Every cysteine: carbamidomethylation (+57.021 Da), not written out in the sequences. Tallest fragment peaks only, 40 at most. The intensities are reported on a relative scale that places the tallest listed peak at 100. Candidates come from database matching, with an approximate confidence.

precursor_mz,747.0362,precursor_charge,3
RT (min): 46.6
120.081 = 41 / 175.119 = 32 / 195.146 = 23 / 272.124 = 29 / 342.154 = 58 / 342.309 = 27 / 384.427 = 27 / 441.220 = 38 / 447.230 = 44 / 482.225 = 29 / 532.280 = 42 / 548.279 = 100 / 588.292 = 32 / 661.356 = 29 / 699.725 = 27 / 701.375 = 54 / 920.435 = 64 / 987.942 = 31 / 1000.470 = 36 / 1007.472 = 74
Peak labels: 175.119 (y1), 532.280 (y5), 342.154 (b3), 441.220 (b4), 588.292 (b5), 701.375 (b6), 1000.470 (y10-NH3), 120.081 (imm F)
Suggested sequence: FGHVFLFDTGTSNGNLTGQAR (0.90)
Precursor mass error: +2.2 ppm | Cleavages seen: 6 of 20 | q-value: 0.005 | Protein match: Actin-interacting protein 1 (unc-78, Q11176) | Species: Caenorhabditis elegans | Observed mass: 2238.087 Da | Residues whose order the peaks leave open: F1-H3, F7-L16, T17-A20

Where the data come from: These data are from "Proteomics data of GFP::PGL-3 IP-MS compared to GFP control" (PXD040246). Species: Caenorhabditis elegans. Sample conditions: material: embryos; treatment: heat stress (26 °C); extract: GFP-Trap immunoprecipitation. Digested with trypsin. These are HCD spectra acquired on Orbitrap Exploris 480.